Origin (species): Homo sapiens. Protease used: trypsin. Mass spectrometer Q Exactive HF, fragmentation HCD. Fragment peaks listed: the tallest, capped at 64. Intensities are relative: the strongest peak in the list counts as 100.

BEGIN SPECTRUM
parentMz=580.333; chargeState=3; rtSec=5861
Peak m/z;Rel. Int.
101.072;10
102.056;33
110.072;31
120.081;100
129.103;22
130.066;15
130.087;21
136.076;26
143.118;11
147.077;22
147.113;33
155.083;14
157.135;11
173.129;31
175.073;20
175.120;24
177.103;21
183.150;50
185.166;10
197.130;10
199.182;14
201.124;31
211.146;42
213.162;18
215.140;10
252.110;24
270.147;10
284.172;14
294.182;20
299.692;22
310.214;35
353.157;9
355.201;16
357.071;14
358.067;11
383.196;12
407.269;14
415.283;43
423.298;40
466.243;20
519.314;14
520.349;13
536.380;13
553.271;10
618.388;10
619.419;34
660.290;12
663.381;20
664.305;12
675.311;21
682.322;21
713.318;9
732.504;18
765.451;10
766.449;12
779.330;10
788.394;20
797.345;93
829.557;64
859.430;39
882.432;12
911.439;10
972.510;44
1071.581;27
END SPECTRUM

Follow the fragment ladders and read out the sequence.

Given a precursor m/z of 580.333 and a charge of 3+, the neutral mass equals 1737.977 Da.

Reading the y ions from the C-terminus, with water plus a proton (19.018) as the start:
y1 147.113: +128.095 = K
y2 294.182: +147.069 = F
y3 407.269: +113.087 = L/I
y4 520.349: +113.080 = L/I
y5 619.419: +99.070 = V
y6 732.504: +113.085 = L/I
y7 829.557: +97.053 = P
Difference between MH+ and the last y ion: 909.43 = an unread stretch

b series | from N-terminus | start H+ (1.007):
b2 252.110: +251.103 = a gap consistent with H + N
b3 353.157: +101.047 = T
b4 466.243: +113.086 = L/I
b5 553.271: +87.028 = S
b6 682.322: +129.051 = E
b7 797.345: +115.023 = D

Across the two ladders, b 797.345 to the complement of y 829.557: 113.09 = L/I

Together the steps give (251.103 Da)TLSEDLPLVLLFK, with each open stretch written as its mass. Leu and Ile weigh the same, so both are written L.

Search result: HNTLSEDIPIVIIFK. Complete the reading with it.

Gap 251.103 -> HN (251.102)
Peptide mass: 1737.967 Da (calculated).

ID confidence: near certain
Peak annotations:
- 102.056: immonium E
- 110.072: immonium H
- 120.081: immonium F
- 129.103: y1-H2O
- 130.087: y1-NH3
- 147.113: y1
- 173.129: int(LS-CO)
- 183.150: int(IP-CO)
- 185.166: int(IV-CO)
- 197.130: int(TL-H2O)
- 201.124: int(LS)
- 211.146: int(IP)
- 213.162: int(IV)
- 215.140: int(TL)
- 252.110: b2
- 294.182: y2
- 310.214: y5²⁺
- 353.157: b3
- 407.269: y3
- 415.283: y7²⁺
- 423.298: int(IPIV)
- 466.243: b4
- 520.349: y4
- 536.380: int(PIVII)
- 553.271: b5
- 619.419: y5
- 664.305: b6-H2O
- 682.322: b6
- 732.504: y6
- 779.330: b7-H2O
- 797.345: b7
- 829.557: y7